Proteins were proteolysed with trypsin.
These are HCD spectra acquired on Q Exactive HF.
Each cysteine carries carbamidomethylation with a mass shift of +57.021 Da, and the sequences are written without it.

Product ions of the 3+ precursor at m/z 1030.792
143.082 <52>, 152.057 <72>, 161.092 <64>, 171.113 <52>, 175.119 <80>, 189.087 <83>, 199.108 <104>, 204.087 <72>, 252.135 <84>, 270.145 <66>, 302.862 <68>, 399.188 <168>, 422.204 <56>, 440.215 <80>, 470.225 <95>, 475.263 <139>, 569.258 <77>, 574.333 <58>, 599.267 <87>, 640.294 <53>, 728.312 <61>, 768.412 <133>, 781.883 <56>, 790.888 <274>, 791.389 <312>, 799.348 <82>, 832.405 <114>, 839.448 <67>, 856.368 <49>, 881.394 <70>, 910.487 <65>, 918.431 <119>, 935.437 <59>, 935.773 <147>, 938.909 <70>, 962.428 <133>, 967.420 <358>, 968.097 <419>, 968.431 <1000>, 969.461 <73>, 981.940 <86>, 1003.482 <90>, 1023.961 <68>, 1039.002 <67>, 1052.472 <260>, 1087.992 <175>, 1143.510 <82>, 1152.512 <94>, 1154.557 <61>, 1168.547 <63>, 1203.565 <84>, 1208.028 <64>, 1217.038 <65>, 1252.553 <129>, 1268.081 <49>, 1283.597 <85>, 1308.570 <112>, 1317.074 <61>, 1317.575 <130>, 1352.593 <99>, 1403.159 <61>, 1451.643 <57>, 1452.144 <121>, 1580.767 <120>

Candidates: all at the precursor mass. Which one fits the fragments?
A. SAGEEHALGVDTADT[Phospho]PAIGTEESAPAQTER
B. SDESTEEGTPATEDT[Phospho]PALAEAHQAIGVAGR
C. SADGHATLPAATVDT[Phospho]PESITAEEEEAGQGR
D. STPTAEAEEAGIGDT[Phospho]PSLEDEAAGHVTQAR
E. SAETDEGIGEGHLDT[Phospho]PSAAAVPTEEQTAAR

The answer is D, STPTAEAEEAGIGDT[Phospho]PSLEDEAAGHVTQAR. Looking at matched b and y ions, we get 2 for A, 1 for B, 1 for C, 23 for D and 1 for E.

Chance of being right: 98%
Ion assignments: 175.119 [y1], 475.263 [y4], 574.333 [y5], 768.412 [y7], 839.448 [y8], 910.487 [y9], 1154.557 [y11], 1283.597 [y12], 1580.767 [y15], 790.888 [y15^2], 881.394 [y16^2], 938.909 [y17^2], 967.420 [y18^2], 1023.961 [y19^2], 1052.472 [y20^2], 1087.992 [y21^2], 1152.512 [y22^2], 1217.038 [y23^2], 1252.553 [y24^2], 1317.074 [y25^2], 1352.593 [y26^2], 1451.643 [y28^2], 968.097 [y28^3], 189.087 [b2], 781.883 [y15-H2O^2], 832.405 [y16-H3PO4^2], 918.431 [y18-H3PO4^2], 1003.482 [y20-H3PO4^2], 1039.002 [y21-H3PO4^2], 1143.510 [y22-H2O^2], 1208.028 [y23-H2O^2], 1203.565 [y24-H3PO4^2], 1268.081 [y25-H3PO4^2], 440.215 [b5-H2O], 569.258 [b6-H2O], 640.294 [b7-H2O], 161.092 [a2], 143.082 [internal-AA], 171.113 [internal-GI], 199.108 [internal-TP], 252.135 [internal-PTA-H2O], 270.145 [internal-PTA], 399.188 [internal-PTAE], 470.225 [internal-PTAEA], 599.267 [internal-PTAEAE], 791.389 [y15^2 13C], 968.431 [y28^3 13C], 1317.575 [y25^2 13C], 1452.144 [y28^2 13C]